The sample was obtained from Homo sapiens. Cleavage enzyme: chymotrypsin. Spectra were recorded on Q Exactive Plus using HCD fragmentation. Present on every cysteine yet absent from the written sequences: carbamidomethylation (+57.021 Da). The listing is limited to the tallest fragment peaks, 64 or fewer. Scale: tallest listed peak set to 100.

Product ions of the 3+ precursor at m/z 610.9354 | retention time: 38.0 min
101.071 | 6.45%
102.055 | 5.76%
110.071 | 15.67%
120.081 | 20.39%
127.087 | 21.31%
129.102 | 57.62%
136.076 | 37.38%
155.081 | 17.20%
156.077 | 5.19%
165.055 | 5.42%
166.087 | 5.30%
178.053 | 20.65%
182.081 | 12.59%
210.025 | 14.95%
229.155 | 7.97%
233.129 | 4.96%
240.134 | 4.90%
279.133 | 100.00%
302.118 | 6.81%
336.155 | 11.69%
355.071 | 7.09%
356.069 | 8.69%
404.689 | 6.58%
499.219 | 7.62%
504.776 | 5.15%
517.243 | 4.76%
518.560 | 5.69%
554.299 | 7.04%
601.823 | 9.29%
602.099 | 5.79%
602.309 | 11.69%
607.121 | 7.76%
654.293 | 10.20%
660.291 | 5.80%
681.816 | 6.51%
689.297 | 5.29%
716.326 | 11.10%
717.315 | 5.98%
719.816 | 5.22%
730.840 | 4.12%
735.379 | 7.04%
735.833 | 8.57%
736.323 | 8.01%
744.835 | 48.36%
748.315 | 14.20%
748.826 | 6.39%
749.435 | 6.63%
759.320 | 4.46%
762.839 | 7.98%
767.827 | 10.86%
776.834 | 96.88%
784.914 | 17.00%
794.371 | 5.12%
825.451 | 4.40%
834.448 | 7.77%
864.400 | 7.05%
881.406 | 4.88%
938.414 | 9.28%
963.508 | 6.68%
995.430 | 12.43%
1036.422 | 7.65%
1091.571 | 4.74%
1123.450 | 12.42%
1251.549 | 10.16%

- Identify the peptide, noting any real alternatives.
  {"GPM[Oxidation]KSGN[Deamidated]FGGSRNMGGPY": "good"}

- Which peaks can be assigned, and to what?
  y2	279.133
b16^2+	776.834
immonium Y	136.076
a2	127.087
immonium F	120.081
b2	155.081
b15^2+	748.315
y1	182.081
y10	995.430
y3	336.155
b16-H2O^2+	767.827
b13^2+	654.293
y9	938.414
b3	302.118
b7	689.297
b14^2+	719.816
b5	517.243

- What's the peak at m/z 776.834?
  What appears at m/z 776.834 is b16^2+, namely the first 16 residues (GPMKSGNFGGSRNMGG), charge 2+.

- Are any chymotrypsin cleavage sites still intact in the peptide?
  Uncut after F8; total 1.

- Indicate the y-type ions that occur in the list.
  y1, y2, y3, y9 and y10.